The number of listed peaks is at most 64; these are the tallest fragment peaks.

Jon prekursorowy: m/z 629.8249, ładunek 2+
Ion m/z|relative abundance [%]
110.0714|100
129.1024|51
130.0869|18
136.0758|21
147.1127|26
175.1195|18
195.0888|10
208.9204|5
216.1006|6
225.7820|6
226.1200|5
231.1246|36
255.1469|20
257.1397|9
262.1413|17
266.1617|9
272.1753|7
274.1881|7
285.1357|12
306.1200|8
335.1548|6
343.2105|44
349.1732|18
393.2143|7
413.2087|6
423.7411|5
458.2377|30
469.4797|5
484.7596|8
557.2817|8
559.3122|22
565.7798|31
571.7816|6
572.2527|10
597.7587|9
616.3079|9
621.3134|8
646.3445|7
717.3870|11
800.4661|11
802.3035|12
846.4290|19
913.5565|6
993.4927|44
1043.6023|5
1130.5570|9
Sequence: KHFEASPLSDK 0.99
Mods: none | Formula: C56H87N15O18 | Precursor error: -0.1 ppm | Bond coverage: 9 of 10 | Neutral mass: 1257.635 Da | Order not shown by the fragments: P7-L8
Assigned peaks: 110.0714 (H immonium) | 129.1024 (y1-H2O+) | 130.0869 (y1-NH3+) | 147.1127 (y1+) | 257.1397 (internal-HF-CO) | 262.1413 (y2+) | 266.1617 (b2+) | 285.1357 (internal-HF) | 349.1732 (y3+) | 413.2087 (internal-PLSD) | 559.3122 (y5+) | 565.7798 (y10++) | 621.3134 (p-NH3++) | 646.3445 (y6+) | 717.3870 (y7+) | 846.4290 (y8+) | 993.4927 (y9+) | 1130.5570 (y10+)

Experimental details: The proteins were cleaved with trypsin. Fragmentation by HCD.